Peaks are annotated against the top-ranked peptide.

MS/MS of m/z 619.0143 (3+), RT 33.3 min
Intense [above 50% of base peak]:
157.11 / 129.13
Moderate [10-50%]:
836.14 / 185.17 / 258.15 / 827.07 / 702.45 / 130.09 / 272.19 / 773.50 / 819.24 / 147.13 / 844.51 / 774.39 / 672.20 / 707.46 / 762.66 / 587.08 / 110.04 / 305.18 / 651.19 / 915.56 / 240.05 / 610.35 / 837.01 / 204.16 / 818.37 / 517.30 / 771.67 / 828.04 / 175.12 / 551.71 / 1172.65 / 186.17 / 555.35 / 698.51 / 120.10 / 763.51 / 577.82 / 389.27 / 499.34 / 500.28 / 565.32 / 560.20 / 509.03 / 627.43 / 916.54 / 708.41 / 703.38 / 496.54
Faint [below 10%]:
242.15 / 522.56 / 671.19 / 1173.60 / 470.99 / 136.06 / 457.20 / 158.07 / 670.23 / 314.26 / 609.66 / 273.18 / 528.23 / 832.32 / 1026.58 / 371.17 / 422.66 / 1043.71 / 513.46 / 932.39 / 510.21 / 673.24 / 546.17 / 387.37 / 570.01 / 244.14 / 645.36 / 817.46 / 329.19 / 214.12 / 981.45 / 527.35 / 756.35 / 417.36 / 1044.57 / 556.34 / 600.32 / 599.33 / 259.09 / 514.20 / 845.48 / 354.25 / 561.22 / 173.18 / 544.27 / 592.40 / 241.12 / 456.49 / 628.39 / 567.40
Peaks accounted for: {"y(1)-H2O": 129.13, "y(1)": 147.13, "a(2)": 157.11, "b(2)": 185.17, "y(2)-H2O": 258.15, "b(3)": 314.26, "y(7)++": 387.37, "y(3)": 389.27, "b(8)++": 470.99, "y(4)-H2O": 499.34, "y(4)-NH3": 500.28, "y(4)": 517.30, "y(10)++": 522.56, "b(5)": 555.35, "y(11)++": 587.08, "y(5)-H2O": 627.43, "y(5)": 645.36, "y(12)++": 651.19, "y(6)": 702.45, "y(6) isotope": 703.38, "y(13)++": 707.46, "y(14)++": 771.67, "y(7)": 773.50, "y(15)-H2O++": 827.07, "y(15)++": 836.14, "y(8)": 844.51, "y(8) isotope": 845.48, "y(9)": 915.56, "y(9) isotope": 916.54, "y(10)": 1043.71, "y(11)": 1172.65, "y(11) isotope": 1173.60}
Likeliest peptide: AIEQLKEQAAAGKQLEK
Conf.: near certain
Mods: none
Elemental formula: C80H139N23O27
Calculated monoisotopic mass: 1854.0211 Da
Share of listed intensity explained: 47%
Bond coverage: 14 of 16
Organism: Mus musculus
Stretches of unproven order: A1-I2, L15-E16

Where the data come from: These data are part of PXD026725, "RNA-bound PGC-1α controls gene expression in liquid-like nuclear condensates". Sample source (organism): Mus musculus. The digesting enzyme was trypsin. MS2 resolution: low (0.5 m/z tolerance).